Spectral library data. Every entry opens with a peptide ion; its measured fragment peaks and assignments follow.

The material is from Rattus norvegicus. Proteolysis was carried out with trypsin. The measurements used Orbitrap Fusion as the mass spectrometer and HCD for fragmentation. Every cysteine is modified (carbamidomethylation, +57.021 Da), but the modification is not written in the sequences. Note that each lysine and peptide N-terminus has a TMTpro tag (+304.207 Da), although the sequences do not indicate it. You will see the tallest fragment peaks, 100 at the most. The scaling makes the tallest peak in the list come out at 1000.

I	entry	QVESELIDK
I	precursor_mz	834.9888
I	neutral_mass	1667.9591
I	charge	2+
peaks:
120.795 -> 15
136.729 -> 14
139.911 -> 12
173.150 -> 31
175.120 -> 20
178.167 -> 19
179.170 -> 67
184.663 -> 13
199.072 -> 18 internal-ES-H2O
200.140 -> 14
204.111 -> 17
209.296 -> 14
212.734 -> 17
217.082 -> 50 internal-ES
222.157 -> 16
230.171 -> 485
232.177 -> 103
233.181 -> 285
248.194 -> 62
251.205 -> 20
260.158 -> 14
260.288 -> 18
262.140 -> 15
278.157 -> 14
290.185 -> 22
303.346 -> 28
305.215 -> 502 intact tag
305.907 -> 13
314.313 -> 13
322.241 -> 98
329.219 -> 15
330.167 -> 26 internal-SEL
340.835 -> 13
346.125 -> 18 internal-ESE
355.135 -> 13
357.189 -> 13
388.288 -> 216
405.279 -> 243 a1+
406.210 -> 17
420.242 -> 14
427.184 -> 17
433.274 -> 1000 b1+
434.259 -> 13
445.194 -> 21 internal-VESE
451.321 -> 880 y1+
459.209 -> 27 internal-ESEL
504.347 -> 153 a2+
508.342 -> 252
530.283 -> 14
531.242 -> 15
532.343 -> 404 b2+
540.266 -> 14
558.279 -> 26
566.348 -> 343 y2+
569.444 -> 14
606.285 -> 31
615.968 -> 13
623.370 -> 123
633.390 -> 74 a3+
644.358 -> 16 b3-NH3+
661.386 -> 366 b3+
674.312 -> 13
679.433 -> 226 y3+
720.423 -> 29 a4+
730.406 -> 18 b4-H2O+
738.397 -> 20
748.381 -> 24
748.416 -> 197 b4+
771.363 -> 131
792.516 -> 194 y4+
797.831 -> 17
849.464 -> 137 a5+
859.447 -> 70 b5-H2O+
861.434 -> 13
877.460 -> 599 b5+
921.557 -> 31 y5+
962.549 -> 87 a6+
972.536 -> 16 b6-H2O+
973.519 -> 15 b6-NH3+
990.544 -> 413 b6+
1008.592 -> 127 y6+
1103.628 -> 162 b7+
1137.629 -> 67 y7+
1218.655 -> 190 b8+
1236.700 -> 24 y8+
1364.760 -> 18
1439.802 -> 16
1507.825 -> 58
1508.831 -> 74
1511.839 -> 56
1513.849 -> 77
1514.846 -> 86
Confidence in the match: 99%

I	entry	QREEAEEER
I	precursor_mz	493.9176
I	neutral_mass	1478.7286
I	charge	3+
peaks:
120.069 -> 34
140.082 -> 36
151.096 -> 24
154.061 -> 53
157.109 -> 37 y1-H2O+
158.093 -> 262 y1-NH3+
172.072 -> 33
173.092 -> 24 internal-EA-CO
175.119 -> 1000 y1+
183.077 -> 34 internal-EA-H2O
201.087 -> 61 internal-EA
204.111 -> 29
208.108 -> 23
209.093 -> 28
213.087 -> 45
224.103 -> 24
226.119 -> 84
226.907 -> 37
227.103 -> 51
230.171 -> 30
231.098 -> 29 internal-EE-CO
241.082 -> 102 internal-EE-H2O
241.130 -> 35
244.130 -> 23
251.114 -> 79
252.099 -> 45
259.093 -> 73 internal-EE
268.141 -> 23
269.125 -> 149
270.109 -> 24
281.194 -> 24
286.152 -> 41 y2-H2O+
287.135 -> 113 y2-NH3+
295.191 -> 31 b2++
304.162 -> 749 y2+
305.215 -> 83 intact tag
312.119 -> 40 internal-EEA-H2O
322.242 -> 49
330.130 -> 37 internal-EEA
345.715 -> 44
380.157 -> 44
398.168 -> 82
405.279 -> 34 a1+
410.237 -> 55
415.194 -> 43 y3-H2O+
416.179 -> 39 y3-NH3+
424.235 -> 55 b4++
433.205 -> 224 y3+
433.274 -> 157 b1+
450.301 -> 49
459.753 -> 46 b5++
510.277 -> 98
524.240 -> 23 y8++
524.274 -> 132 b6++
544.238 -> 48 y4-H2O+
555.323 -> 24
562.248 -> 122 y4+
572.349 -> 100 b2-NH3+
574.798 -> 79
588.796 -> 64 b7++
633.285 -> 326 y5+
639.320 -> 27
651.292 -> 57
651.793 -> 65
653.320 -> 28 b8++
653.798 -> 85
654.302 -> 125
659.805 -> 115
660.305 -> 208
662.311 -> 174
662.814 -> 247
663.314 -> 250
676.811 -> 34
687.325 -> 25
701.391 -> 57 b3-NH3+
744.317 -> 83 y6-H2O+
762.328 -> 181 y6+
830.434 -> 39 b4-NH3+
855.349 -> 26
864.426 -> 34
873.360 -> 83 y7-H2O+
886.404 -> 25
887.404 -> 52
890.415 -> 39
891.371 -> 234 y7+
891.418 -> 40
893.423 -> 47
987.443 -> 55
990.461 -> 25
991.465 -> 41
993.472 -> 50
1015.447 -> 35
1017.448 -> 56
1019.461 -> 50
1021.464 -> 70
1030.446 -> 110 y8-NH3+
1117.493 -> 26
1121.507 -> 28
1150.507 -> 31
1168.522 -> 25
Confidence in the match: 99%

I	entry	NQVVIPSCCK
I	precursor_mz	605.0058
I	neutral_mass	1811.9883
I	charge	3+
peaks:
120.081 -> 226
123.187 -> 47
135.992 -> 51
136.076 -> 372
157.097 -> 180
160.128 -> 109
168.658 -> 48
173.056 -> 49
173.150 -> 50
173.390 -> 50
175.119 -> 463
183.114 -> 48
183.145 -> 52
185.092 -> 87
186.183 -> 45
213.087 -> 61
217.134 -> 45
218.790 -> 40
219.540 -> 44
226.088 -> 305
226.095 -> 186
229.064 -> 190
230.171 -> 336
232.177 -> 74
233.180 -> 99
257.059 -> 55
262.412 -> 46
269.160 -> 44
271.175 -> 48
272.172 -> 87
274.162 -> 101
274.188 -> 225
276.963 -> 43
303.347 -> 58
305.215 -> 529 intact tag
321.209 -> 73
322.241 -> 74
323.225 -> 99
323.695 -> 56
325.761 -> 48
327.523 -> 46
331.014 -> 44
340.617 -> 46
348.257 -> 76
376.252 -> 261
385.369 -> 49
388.288 -> 189
392.247 -> 56
404.284 -> 48
416.261 -> 253
418.299 -> 64
419.258 -> 208 b1+
420.242 -> 56
436.284 -> 113
451.321 -> 889 y1+
451.596 -> 43
473.748 -> 63
490.295 -> 607
492.298 -> 72
504.310 -> 323
508.342 -> 92
510.788 -> 400
516.274 -> 56
519.321 -> 70 a2+
523.393 -> 52
538.353 -> 75
547.317 -> 1000 b2+
548.016 -> 52
575.385 -> 222
598.852 -> 49
601.360 -> 54
603.380 -> 626
607.483 -> 47
611.351 -> 185 y2+
618.391 -> 219 a3+
630.161 -> 46
646.386 -> 836 b3+
648.291 -> 51
667.396 -> 57
709.435 -> 221
710.373 -> 48
715.374 -> 64
717.456 -> 86 a4+
745.453 -> 640 b4+
747.385 -> 71
771.378 -> 82 y3+
822.795 -> 48
840.401 -> 46 y4-H2O+
845.451 -> 176
858.539 -> 57 b5+
911.517 -> 97
955.466 -> 245 y5+
957.464 -> 51
1050.485 -> 229
1287.213 -> 47
1349.013 -> 49
1448.831 -> 77
1652.978 -> 51
1727.954 -> 51
Confidence in the match: 99%

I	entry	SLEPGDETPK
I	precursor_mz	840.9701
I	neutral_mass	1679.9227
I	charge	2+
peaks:
155.827 -> 36
157.200 -> 42
159.730 -> 39
160.537 -> 39
192.706 -> 45
196.062 -> 43
230.171 -> 241
233.181 -> 94
270.109 -> 95 internal-PGD
305.215 -> 356 intact tag
319.210 -> 50
352.094 -> 37
361.524 -> 37
364.252 -> 72 a1+
390.248 -> 54
392.247 -> 489 b1+
394.254 -> 46
399.152 -> 59 internal-EPGD
407.159 -> 49
451.321 -> 298 y1+
477.335 -> 64 a2+
487.321 -> 63 b2-H2O+
505.331 -> 361 b2+
514.508 -> 43
525.180 -> 41
528.216 -> 38
531.910 -> 45
548.374 -> 1000 y2+
606.379 -> 66 a3+
610.353 -> 46
634.374 -> 805 b3+
760.452 -> 55 y4-H2O+
778.465 -> 79 y4+
846.698 -> 54
848.413 -> 58
871.805 -> 47
903.475 -> 191 b6+
1032.518 -> 87 b7+
1047.566 -> 334 y7+
1078.701 -> 50
1133.562 -> 83 b8+
1138.615 -> 46
1319.431 -> 50
1520.796 -> 64
1616.074 -> 43
1732.821 -> 45
Confidence in the match: 99%